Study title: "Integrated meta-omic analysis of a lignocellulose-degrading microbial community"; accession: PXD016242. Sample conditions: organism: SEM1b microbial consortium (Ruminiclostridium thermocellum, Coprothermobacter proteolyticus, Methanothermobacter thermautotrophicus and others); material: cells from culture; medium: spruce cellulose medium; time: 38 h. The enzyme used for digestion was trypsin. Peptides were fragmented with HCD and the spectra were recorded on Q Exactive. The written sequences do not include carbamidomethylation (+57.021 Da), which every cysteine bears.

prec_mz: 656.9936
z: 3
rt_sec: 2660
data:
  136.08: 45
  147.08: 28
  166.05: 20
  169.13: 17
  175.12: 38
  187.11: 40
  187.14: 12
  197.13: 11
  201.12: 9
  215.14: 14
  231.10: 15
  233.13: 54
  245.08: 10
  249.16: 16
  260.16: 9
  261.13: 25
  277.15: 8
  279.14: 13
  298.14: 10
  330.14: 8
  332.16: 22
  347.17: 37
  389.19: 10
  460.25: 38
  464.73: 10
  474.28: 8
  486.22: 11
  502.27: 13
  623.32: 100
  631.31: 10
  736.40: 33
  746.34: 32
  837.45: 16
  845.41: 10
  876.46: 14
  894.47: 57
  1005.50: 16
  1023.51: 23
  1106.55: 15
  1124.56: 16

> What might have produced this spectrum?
{"M[Oxidation]IAGLEDVTEGTIYIGDR": "99%"}

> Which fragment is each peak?
175.12 = y1+, 347.17 = y3+, 460.25 = y4+, 623.32 = y5+, 736.40 = y6+, 837.45 = y7+, 894.47 = y8+, 1023.51 = y9+, 1124.56 = y10+, 261.13 = b2+, 332.16 = b3+, 389.19 = b4+, 502.27 = b5+, 631.31 = b6+, 746.34 = b7+, 845.41 = b8+, 330.14 = y3-NH3+, 876.46 = y8-H2O+, 1005.50 = y9-H2O+, 1106.55 = y10-H2O+, 197.13 = b2-CH4SO+, 233.13 = a2+, 474.28 = a5+, 187.14 = internal-TI-CO, 201.12 = internal-VT, 215.14 = internal-TI, 231.10 = internal-TE, 245.08 = internal-ED, 249.16 = internal-IY-CO, 277.15 = internal-IY, 136.08 = imm(Y)

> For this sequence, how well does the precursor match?
theoretical_mz=656.9909; error=+4.0 ppm.

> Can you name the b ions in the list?
b2, b3, b4, b5, b6, b7 and b8.

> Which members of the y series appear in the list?
y1, y3, y4, y5, y6, y7, y8, y9 and y10.